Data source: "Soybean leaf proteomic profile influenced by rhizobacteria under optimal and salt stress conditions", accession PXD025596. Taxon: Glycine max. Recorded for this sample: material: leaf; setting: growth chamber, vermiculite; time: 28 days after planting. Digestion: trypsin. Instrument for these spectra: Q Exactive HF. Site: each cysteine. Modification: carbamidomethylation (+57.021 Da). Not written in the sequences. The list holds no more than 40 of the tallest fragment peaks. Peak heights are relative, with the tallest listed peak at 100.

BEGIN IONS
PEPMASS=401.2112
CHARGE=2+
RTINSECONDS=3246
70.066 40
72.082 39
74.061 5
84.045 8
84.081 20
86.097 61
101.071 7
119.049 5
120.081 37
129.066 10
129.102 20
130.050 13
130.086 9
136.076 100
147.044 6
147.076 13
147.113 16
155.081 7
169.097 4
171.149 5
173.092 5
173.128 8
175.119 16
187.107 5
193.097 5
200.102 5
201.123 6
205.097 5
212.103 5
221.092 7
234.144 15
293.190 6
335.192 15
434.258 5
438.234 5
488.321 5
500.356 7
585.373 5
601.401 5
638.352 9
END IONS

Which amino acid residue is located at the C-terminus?
That is lysine (K).

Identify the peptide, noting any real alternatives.
YGFVTSK, 0.99

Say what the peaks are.
136.076: Imm-Y, 72.082: Imm-V, 120.081: Imm-F, 129.102: y1-H2O, 84.081: Imm-K-NH3, 147.113: y1, 234.144: y2, 335.192: y3, 638.352: y6, 130.086: y1-NH3, 173.128: int VT-CO, 221.092: b2, 201.123: int VT, 205.097: int GF, 74.061: Imm-T, 434.258: y4, 193.097: a2

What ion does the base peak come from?
m/z 136.076 represents Imm-Y, namely the immonium ion of tyrosine.